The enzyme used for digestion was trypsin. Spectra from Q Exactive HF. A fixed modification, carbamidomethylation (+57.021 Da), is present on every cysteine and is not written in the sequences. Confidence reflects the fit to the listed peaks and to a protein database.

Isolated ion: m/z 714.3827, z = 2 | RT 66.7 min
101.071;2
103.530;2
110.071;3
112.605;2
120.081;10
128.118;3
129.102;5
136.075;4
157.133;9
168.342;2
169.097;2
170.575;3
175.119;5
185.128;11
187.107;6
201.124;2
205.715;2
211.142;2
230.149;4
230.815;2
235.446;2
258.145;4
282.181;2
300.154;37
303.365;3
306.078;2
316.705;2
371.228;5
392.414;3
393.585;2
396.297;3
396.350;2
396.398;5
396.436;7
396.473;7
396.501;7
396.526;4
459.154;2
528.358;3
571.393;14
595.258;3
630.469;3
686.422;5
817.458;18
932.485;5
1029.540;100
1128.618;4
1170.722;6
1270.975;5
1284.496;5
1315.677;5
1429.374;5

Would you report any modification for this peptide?
Modifications to report: none.

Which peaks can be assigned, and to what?
y1 +R	175.119
y5	571.393
y6 +D	686.422
y7 +M	817.458
y8 +D	932.485
y9 +P	1029.540
b2 +LA	185.128
b3 +D	300.154
a2	157.133
internal PDMD	459.154

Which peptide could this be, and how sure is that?
LADVPDMDIVALR, 99%

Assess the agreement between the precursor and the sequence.
+1.3 ppm, based on a calculated m/z of 714.3818.

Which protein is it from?
long-chain-fatty-acid--CoA ligase (A0A3Q0KTA1), residues 460 to 472 (shared; other genes: 1).

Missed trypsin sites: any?
Missed cleavages: none.

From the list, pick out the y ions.
y1, y5, y6, y7, y8 and y9.